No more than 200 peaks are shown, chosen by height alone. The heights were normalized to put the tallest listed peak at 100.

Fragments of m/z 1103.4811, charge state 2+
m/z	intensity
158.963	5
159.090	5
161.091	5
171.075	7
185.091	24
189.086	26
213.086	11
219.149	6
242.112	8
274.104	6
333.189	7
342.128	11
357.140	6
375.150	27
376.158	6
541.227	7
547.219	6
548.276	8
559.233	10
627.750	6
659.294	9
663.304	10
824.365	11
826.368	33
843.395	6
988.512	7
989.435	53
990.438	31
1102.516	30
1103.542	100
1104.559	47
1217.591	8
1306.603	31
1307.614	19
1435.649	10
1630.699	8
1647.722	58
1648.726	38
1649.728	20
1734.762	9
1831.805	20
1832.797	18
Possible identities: {"TSADPSPDEGFIYYDNTWK": 0.99}
Mods: none
Molecular formula: C100H136N22O35
Calculated mass: 2204.9538 Da
Precursor mass error: -2.8 ppm
Backbone bonds with an ion: 11 of 18
From protein: Peroxisomal membrane protein PEX30 (PEX30, Q06169)
Protein positions: 366-384
Observed mass: 2204.948 Da
Order not shown by the fragments: T1-S2, A3-D4, P7-D8, G10-I12, N16-T17, W18-K19
Ions assigned: 333.189 y2, 548.276 y4, 663.304 y5, 826.368 y6, 989.435 y7, 1306.603 y10, 1435.649 y11, 1647.722 y13, 824.365 y13^2, 1734.762 y14, 1831.805 y15, 189.086 b2, 375.150 b4, 559.233 b6, 1630.699 y13-NH3, 171.075 b2-H2O, 242.112 b3-H2O, 357.140 b4-H2O, 541.227 b6-H2O, 161.091 a2, 185.091 internal-PS, 213.086 internal-DP, 274.104 internal-SAD, 342.128 internal-PDE, 159.090 imm W, 990.438 y7 iso1, 1307.614 y10 iso1, 1648.726 y13 iso1, 1649.728 y13 iso2, 1832.797 y15 iso1

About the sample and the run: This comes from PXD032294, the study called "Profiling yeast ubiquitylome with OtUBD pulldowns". The sample is from Saccharomyces cerevisiae. Sample conditions: material: whole cell lysate, affinity pulldown eluate; medium: YPD; time: mid-exponential phase. Enzyme used for proteolysis: trypsin. Acquisition instrument: Q Exactive.